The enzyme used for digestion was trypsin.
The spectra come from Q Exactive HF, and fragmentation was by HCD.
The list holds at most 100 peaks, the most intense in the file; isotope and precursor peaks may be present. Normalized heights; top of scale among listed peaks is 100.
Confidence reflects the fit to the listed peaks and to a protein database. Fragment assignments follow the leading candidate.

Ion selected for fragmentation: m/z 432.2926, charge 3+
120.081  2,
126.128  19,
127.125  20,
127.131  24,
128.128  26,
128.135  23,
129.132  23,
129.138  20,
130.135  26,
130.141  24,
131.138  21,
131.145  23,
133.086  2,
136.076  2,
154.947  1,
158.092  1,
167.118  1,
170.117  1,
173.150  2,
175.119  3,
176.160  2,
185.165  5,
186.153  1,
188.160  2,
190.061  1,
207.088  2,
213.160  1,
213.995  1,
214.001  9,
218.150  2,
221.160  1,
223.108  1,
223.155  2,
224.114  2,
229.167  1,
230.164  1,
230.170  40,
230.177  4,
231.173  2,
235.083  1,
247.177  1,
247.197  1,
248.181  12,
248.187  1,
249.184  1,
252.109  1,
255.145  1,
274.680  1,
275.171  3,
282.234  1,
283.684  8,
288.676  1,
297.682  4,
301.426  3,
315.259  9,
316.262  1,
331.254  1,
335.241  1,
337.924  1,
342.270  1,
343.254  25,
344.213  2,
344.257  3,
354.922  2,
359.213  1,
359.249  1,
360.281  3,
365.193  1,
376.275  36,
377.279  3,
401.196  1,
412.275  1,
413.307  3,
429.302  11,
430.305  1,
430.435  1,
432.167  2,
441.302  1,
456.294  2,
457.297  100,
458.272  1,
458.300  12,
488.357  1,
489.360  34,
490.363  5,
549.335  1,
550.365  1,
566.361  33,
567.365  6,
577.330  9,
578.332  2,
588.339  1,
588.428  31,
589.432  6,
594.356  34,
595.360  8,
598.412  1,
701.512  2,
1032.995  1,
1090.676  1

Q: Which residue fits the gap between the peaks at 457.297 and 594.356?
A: The match is histidine (H): gap 137.059, residue mass 137.059.

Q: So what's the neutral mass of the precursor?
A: First m/z − 1.00728, then × 3: 1293.856 Da.

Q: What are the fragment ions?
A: tag reporter at 126.128, tag reporter at 127.125, tag reporter at 127.131, tag reporter at 128.128, tag reporter at 128.135, tag reporter at 129.132, tag reporter at 129.138, tag reporter at 130.135, tag reporter at 130.141, tag reporter at 131.138, tag reporter at 131.145, IV-28 internal at 185.165, IV internal at 213.160, NH-28 internal at 224.114, cleaved tag at 230.170, cleaved tag M+1 at 231.173, NH internal at 252.109, b3-18(2+) at 288.676, b3(2+) at 297.682, a1 at 315.259, a1 M+1 at 316.262, b1 at 343.254, b1 M+1 at 344.257, y1-17 at 359.249, NHI internal at 365.193, y1 at 376.275, y1 M+1 at 377.279, a2 at 429.302, a2 M+1 at 430.305, b2 at 457.297, b2 M+1 at 458.300, y2 at 489.360, y2 M+1 at 490.363, a3 at 566.361, a3 M+1 at 567.365, b3-17 at 577.330, b3-17 M+1 at 578.332, y3 at 588.428, y3 M+1 at 589.432, b3 at 594.356, b3 M+1 at 595.360, y4 at 701.512

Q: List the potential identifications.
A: (tmt)-INHIVLK(tmt)
Confidence: 99%

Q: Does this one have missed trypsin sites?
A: No, none.

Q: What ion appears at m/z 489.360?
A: m/z 489.360: y2, the last 2 residues (LK), charge 1+.

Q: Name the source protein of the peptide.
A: E3 ubiquitin-protein ligase MYCBP2 (Mycbp2, Q7TPH6), residues 4553 to 4559.

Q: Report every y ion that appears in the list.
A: y1, y2, y3 and y4.